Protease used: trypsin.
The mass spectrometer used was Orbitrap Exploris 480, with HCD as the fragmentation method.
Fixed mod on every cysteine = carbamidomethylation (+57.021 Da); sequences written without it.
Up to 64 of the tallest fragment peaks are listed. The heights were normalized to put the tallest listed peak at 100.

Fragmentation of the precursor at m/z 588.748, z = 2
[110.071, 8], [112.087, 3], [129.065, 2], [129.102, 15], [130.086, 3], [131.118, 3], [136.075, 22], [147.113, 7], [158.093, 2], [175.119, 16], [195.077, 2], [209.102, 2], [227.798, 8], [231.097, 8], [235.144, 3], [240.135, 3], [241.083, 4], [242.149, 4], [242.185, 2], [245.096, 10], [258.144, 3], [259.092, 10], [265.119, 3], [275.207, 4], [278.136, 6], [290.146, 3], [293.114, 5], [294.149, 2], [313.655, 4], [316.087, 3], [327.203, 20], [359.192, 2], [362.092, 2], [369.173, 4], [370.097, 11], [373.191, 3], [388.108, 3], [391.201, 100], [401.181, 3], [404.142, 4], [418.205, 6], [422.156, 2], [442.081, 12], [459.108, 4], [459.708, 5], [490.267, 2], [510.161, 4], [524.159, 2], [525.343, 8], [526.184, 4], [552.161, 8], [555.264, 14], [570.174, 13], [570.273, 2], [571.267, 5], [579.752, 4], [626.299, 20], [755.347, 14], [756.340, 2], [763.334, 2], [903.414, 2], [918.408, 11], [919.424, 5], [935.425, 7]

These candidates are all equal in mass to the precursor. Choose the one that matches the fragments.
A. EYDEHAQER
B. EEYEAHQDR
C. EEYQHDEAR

Pick B, EEYEAHQDR. For the b and y ions, the match counts are 2 for A, 12 for B and 6 for C.

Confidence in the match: very strong, 99%
Labelled peaks: imm. H = 110.071; imm. R-NH3 = 112.087; imm. Y = 136.075; y1-NH3 = 158.093; y1 = 175.119; a2 = 231.097; b2-H2O = 241.083; b2 = 259.092; y4^2+ = 278.136; y2 = 290.146; y5^2+ = 313.655; y6-H2O^2+ = 369.173; y3-NH3 = 401.181; b3-H2O = 404.142; y3 = 418.205; b3 = 422.156; y7^2+ = 459.708; y4 = 555.264; y5 = 626.299; y6 = 755.347; y7 = 918.408